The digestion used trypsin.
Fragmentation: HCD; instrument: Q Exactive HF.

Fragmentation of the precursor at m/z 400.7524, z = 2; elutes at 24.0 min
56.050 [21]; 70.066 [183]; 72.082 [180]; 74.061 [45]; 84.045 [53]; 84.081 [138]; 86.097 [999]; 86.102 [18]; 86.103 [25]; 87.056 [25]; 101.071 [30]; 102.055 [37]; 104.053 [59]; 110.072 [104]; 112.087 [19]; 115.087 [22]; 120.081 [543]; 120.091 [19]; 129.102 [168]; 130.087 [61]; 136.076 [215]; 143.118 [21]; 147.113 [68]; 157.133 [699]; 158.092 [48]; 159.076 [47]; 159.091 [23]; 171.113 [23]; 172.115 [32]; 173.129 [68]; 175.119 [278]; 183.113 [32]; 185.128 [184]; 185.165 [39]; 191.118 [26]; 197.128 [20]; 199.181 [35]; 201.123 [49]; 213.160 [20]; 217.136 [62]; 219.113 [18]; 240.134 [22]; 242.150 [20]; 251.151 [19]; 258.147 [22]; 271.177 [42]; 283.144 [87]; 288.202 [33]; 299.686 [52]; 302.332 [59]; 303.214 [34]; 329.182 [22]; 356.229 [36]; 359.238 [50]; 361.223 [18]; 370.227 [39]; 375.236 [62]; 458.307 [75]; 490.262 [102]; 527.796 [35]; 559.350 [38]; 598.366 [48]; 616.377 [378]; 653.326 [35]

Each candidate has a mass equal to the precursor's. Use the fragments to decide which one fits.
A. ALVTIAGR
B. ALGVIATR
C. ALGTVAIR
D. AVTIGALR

C, ALGTVAIR. Number of matched b and y ions: 3 for A, 5 for B, 8 for C and 4 for D.

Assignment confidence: confident
Labelled peaks:
- immonium L/I, 86.097
- a2, 157.133
- y6, 616.377
- y1, 175.119
- b2, 185.128
- immonium V, 72.082
- y4, 458.307
- internal-TV-CO, 173.129
- y6-H2O++, 299.686
- y3, 359.238
- internal-TV, 201.123
- y1-NH3, 158.092
- y6-H2O, 598.366
- internal-GT, 159.076
- immonium T, 74.061
- y2-NH3, 271.177
- y5, 559.350
- y7-H2O++, 356.229
- y2, 288.202
- internal-TV-H2O, 183.113
- internal-LG, 171.113
- internal-GTV-H2O, 240.134
- internal-GTVA, 329.182
- internal-GTV, 258.147
- internal-LG-CO, 143.118
- b3, 242.150
- immonium R-NH3, 112.087